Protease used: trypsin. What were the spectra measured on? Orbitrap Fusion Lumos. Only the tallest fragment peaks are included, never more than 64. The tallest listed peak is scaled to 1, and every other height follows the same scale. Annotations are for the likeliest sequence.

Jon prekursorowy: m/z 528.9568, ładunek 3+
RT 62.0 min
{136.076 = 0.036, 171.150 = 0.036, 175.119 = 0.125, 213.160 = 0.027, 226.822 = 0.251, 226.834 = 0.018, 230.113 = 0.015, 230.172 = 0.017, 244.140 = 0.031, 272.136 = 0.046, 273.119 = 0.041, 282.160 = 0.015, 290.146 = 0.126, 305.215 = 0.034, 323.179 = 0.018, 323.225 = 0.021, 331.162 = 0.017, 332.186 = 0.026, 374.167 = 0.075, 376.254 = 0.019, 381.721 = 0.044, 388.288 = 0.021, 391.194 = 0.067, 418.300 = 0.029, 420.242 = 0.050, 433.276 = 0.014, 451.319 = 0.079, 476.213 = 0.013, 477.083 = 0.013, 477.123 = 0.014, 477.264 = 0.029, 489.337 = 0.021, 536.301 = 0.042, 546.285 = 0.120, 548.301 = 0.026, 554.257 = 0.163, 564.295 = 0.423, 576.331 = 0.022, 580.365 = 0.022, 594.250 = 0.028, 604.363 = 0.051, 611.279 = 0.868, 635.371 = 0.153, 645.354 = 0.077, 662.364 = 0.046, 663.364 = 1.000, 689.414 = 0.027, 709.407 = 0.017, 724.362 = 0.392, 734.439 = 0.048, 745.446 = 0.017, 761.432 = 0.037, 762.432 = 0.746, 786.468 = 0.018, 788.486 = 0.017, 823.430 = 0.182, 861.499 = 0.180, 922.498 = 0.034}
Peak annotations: 175.119 [y1 +R] | 290.146 [y2 +D] | 391.194 [y3 +T] | 554.257 [y4 +Y] | 611.279 [y5 +G] | 724.362 [y6 +L] | 823.430 [y7 +V] | 922.498 [y8 +V] | 420.242 [b1 +[TMTpro]-D] | 477.264 [b2 +G] | 564.295 [b3 +S] | 663.364 [b4 +V] | 762.432 [b5 +V] | 861.499 [b6 +V] | 272.136 [y2-H2O] | 273.119 [y2-NH3] | 374.167 [y3-NH3] | 594.250 [y5-NH3] | 546.285 [b3-H2O] | 645.354 [b4-H2O] | 536.301 [a3] | 635.371 [a4] | 734.439 [a5] | 213.160 [VL internal] | 136.076 [immonium Y] | 305.215 [whole tag]
Best hit: [TMTpro]-DGSVVVLGYTDR
Estimated confidence: 99%
Modified residues: a TMTpro tag on the N-terminus
Formula: C63[13C]7H114N16[15N]2O23
Monoisotopic mass: 1583.8480 Da
Error: +0.4 ppm
Intensity explained: 83%
Order not fixed by the main ion series: none